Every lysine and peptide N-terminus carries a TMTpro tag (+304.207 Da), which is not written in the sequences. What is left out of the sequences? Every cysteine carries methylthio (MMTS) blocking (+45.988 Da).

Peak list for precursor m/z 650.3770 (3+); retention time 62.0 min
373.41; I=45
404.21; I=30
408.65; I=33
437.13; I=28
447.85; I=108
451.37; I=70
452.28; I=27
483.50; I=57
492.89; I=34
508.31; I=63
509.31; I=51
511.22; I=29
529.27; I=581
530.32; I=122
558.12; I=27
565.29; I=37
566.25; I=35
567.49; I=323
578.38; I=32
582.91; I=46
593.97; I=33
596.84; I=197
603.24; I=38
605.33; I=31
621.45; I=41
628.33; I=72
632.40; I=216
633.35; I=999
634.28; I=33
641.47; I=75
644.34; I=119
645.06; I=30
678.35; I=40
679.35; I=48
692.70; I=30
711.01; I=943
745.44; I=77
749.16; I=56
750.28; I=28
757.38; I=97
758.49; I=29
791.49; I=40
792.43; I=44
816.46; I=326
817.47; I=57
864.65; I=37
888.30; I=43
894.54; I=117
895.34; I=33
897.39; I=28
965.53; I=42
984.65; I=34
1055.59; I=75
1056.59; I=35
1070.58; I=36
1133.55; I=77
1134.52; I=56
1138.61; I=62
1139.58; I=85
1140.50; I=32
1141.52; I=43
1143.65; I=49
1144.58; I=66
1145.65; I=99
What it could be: {"VVEIAPAAHLDP(ox)QLR": "favoured"}
Precursor neutral mass: 1948.109 Da
Fragment annotation:
- 711.01: b11(2+)
- 529.27: y4
- 816.46: b5
- 567.49: y10(2+)
- 632.40: b3
- 596.84: b9(2+)
- 530.32: y4 iso1
- 644.34: y5
- 894.54: y7
- 447.85: y7(2+)
- 757.38: y6
- 1133.55: y10
- 745.44: b4
- 1055.59: b8
- 817.47: b5 iso1
- 1134.52: y10 iso1
- 965.53: y8
- 1056.59: b8 iso1
- 984.65: b7
- 895.34: y7 iso1
- 404.21: b1
- 758.49: y6 iso1
- 511.22: y4-18

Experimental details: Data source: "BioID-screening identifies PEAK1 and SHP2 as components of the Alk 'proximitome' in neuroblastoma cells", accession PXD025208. Sample organism: Homo sapiens. Experimental condition: strain: neuroblastoma cell line expressing inducible ALK-BirA*; material: cells; extract: streptavidin pull-down of biotinylated proteins. The sample was digested using trypsin. Data were collected with CID fragmentation on Orbitrap Fusion Lumos. Fragments were measured at unit resolution, so match them within 0.5 m/z.